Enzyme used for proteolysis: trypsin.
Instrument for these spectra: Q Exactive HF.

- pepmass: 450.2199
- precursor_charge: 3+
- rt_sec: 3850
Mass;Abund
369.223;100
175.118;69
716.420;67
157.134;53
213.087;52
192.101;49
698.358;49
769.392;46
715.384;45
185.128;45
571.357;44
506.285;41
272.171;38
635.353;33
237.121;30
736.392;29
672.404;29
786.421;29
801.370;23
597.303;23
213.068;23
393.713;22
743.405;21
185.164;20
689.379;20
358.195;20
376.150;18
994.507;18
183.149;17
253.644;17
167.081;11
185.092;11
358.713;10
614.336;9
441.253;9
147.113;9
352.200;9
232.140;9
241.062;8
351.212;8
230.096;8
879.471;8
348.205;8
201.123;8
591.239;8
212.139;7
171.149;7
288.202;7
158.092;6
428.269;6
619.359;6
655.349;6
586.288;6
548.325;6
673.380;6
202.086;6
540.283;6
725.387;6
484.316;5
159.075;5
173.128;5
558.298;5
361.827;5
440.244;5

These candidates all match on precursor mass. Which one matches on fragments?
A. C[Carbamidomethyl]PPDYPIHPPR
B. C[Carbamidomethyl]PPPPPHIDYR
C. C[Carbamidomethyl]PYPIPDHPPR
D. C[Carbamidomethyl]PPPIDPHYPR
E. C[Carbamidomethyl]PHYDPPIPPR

A fits best. Number of matched b and y ions: 10 for A, 2 for B, 5 for C, 3 for D and 3 for E.

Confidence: very strong, 99%
Marked peaks:
158.092	y1-NH3
175.118	y1
230.096	a2
253.644	y4²⁺
272.171	y2
348.205	internal PIH
351.212	y3-H2O
352.200	y3-NH3
358.713	y6²⁺
369.223	y3
376.150	internal PDY
440.244	y7²⁺
506.285	y4
586.288	internal PDYPI
619.359	y5
716.420	y6
994.507	y8